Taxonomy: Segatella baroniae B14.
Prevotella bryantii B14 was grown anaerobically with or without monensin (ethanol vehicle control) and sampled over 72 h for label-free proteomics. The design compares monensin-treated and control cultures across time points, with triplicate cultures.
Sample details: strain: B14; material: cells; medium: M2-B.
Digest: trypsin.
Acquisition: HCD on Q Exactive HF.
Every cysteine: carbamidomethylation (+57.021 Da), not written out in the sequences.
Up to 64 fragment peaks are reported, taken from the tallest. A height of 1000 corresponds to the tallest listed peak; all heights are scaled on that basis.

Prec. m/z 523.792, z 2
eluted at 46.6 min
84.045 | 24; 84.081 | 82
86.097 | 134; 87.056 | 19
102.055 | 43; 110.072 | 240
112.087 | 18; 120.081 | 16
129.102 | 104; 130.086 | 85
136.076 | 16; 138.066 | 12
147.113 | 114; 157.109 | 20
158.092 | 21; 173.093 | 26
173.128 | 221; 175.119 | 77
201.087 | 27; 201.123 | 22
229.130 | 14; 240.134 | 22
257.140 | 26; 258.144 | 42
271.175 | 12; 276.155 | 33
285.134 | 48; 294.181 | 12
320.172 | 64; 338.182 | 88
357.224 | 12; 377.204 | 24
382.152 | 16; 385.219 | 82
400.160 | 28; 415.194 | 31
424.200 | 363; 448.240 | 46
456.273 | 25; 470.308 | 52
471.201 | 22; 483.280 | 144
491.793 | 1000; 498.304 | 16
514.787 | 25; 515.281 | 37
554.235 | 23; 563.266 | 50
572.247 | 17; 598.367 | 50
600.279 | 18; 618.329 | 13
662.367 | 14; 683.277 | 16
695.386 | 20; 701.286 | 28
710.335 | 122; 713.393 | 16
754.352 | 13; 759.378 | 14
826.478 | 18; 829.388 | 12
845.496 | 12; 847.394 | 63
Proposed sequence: RLDIM(+15.99)NLR (0.90)
Modified residues: oxidation on M5; Calculated monoisotopic mass: 1045.5702 Da; Explained intensity: 40%; Taxon: Segatella baroniae; Measured neutral mass: 1045.569 Da; Residues the ladder does not order: R1-D3, M5-N6
Ion assignments:
- 86.097: immonium L/I
- 87.056: immonium N
- 112.087: immonium R-NH3
- 157.109: y1-H2O
- 158.092: y1-NH3
- 175.119: y1
- 271.175: y2-NH3
- 357.224: a3
- 385.219: b3
- 470.308: a4
- 491.793: p-CH4SO++
- 498.304: b4
- 514.787: p-H2O++
- 515.281: p-NH3++
- 598.367: y5-CH4SO
- 662.367: y5
- 695.386: b6-CH4SO
- 713.393: y6-CH4SO
- 759.378: b6
- 826.478: y7-CH4SO